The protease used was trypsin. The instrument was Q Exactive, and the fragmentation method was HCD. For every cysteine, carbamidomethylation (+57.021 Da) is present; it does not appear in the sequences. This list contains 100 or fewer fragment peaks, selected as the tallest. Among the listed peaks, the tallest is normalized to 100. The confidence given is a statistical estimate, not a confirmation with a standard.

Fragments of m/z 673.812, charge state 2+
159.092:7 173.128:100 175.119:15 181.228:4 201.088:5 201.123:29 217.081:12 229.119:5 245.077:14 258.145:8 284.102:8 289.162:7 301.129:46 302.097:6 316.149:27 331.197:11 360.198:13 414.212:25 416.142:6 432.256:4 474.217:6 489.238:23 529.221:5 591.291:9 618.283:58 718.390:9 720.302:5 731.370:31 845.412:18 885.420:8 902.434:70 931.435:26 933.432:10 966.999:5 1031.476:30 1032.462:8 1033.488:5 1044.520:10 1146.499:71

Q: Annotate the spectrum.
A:
a2: 173.128
y1: 175.119
EA internal: 201.088
b2: 201.123
DE-CO internal: 217.081
LD internal: 229.119
DE internal: 245.077
y2: 289.162
DEG internal: 302.097
b3: 316.149
y3: 360.198
DEGN internal: 416.142
y4: 489.238
y5: 618.283
y6: 731.370
y7: 845.412
y8: 902.434
y9: 1031.476
y10: 1146.499

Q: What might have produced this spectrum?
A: SLDEGNIEEANR, 99%

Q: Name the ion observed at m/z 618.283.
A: Ion y5 is the peak at m/z 618.283: the last 5 residues (EEANR), charge 1+.